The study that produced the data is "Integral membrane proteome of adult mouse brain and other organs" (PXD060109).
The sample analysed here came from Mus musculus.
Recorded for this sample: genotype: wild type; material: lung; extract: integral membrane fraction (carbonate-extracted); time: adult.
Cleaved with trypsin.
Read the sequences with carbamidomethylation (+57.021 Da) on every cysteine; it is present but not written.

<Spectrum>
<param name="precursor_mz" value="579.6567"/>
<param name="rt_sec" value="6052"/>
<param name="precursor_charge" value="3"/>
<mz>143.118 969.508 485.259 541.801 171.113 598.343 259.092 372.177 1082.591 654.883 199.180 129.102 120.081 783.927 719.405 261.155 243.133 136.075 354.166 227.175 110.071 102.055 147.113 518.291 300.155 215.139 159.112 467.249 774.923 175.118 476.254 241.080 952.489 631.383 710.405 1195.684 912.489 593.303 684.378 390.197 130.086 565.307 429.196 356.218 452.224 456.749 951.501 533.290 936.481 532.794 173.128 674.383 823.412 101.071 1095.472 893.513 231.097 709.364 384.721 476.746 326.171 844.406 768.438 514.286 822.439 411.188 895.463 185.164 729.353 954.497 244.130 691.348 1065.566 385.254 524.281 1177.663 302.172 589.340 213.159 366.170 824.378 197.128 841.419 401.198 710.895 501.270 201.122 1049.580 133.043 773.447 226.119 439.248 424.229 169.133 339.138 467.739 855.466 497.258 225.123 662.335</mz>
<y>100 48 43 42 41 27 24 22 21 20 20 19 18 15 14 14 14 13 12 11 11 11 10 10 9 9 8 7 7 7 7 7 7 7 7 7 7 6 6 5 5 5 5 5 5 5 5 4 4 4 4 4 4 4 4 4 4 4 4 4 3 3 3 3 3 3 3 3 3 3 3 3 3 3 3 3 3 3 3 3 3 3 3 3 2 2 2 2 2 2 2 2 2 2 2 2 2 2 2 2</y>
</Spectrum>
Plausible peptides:
1) GLEELLIGGSHLKENK 99%
Chemical formula: C76H129N21O25 | Theoretical neutral mass: 1735.9468 Da | Bonds covered: 14 of 15 | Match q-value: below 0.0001 | Protein's organism: Mus musculus
Ion assignments: y1+ = 147.11; y2+ = 261.16; y3+ = 390.20; y4+ = 518.29; y5+ = 631.38; y6++ = 384.72; y7+ = 855.47; y8+ = 912.49; y8++ = 456.75; y9++ = 485.26; y10+ = 1082.59; y10++ = 541.80; y11+ = 1195.68; y11++ = 598.34; y12++ = 654.88; y13++ = 719.41; y14++ = 783.93; b2+ = 171.11; b3+ = 300.16; b4+ = 429.20; b13++ = 674.38; y1-H2O+ = 129.10; y1-NH3+ = 130.09; y2-NH3+ = 244.13; y4-NH3+ = 501.27; y8-NH3+ = 895.46; y9-NH3+ = 952.49; y9-H2O++ = 476.25; y9-NH3++ = 476.75; y10-NH3+ = 1065.57; y10-H2O++ = 532.79; y10-NH3++ = 533.29; y11-H2O+ = 1177.66; y11-H2O++ = 589.34; y13-H2O++ = 710.41; y13-NH3++ = 710.90; y14-H2O++ = 774.92; b4-H2O+ = 411.19; a2+ = 143.12; internal LL-CO = 199.18; internal LE-CO = 215.14; internal LE-H2O = 225.12; internal LL = 227.18; internal EE-CO = 231.10; internal EE-H2O = 241.08; internal LE = 243.13; internal EE = 259.09; internal GGSH = 339.14; internal LEE-H2O = 354.17; internal ELL = 356.22; internal LEE = 372.18; Imm-E = 102.06; Imm-H = 110.07